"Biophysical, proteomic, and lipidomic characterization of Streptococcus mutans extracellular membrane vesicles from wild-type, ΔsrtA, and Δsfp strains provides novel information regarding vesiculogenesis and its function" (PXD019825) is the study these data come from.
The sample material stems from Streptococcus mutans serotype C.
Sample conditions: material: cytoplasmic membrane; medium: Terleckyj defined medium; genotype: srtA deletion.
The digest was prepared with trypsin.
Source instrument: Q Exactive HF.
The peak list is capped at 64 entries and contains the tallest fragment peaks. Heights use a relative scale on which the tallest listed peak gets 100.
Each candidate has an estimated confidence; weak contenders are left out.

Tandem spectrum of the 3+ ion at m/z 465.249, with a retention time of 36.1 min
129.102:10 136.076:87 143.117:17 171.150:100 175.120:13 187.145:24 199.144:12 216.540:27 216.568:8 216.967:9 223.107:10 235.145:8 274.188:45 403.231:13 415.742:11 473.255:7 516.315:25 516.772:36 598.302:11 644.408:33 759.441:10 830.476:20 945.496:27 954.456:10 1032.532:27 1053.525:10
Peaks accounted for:
mz,ion
171.150,a2
136.076,Y immonium
274.188,y2
516.772,y9^2
644.408,y5
1032.532,y9
945.496,y8
516.315,y4
830.476,y7
175.120,y1
403.231,y3
199.144,b2
598.302,y10^2
415.742,y7^2
759.441,y6
473.255,y8^2
Potential peptides:
1. VVYSDADKIEVR [almost certain]
Molecular formula: C61H100N16O21
Calculated mass: 1392.7249 Da
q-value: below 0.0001
Stretches of unproven order: none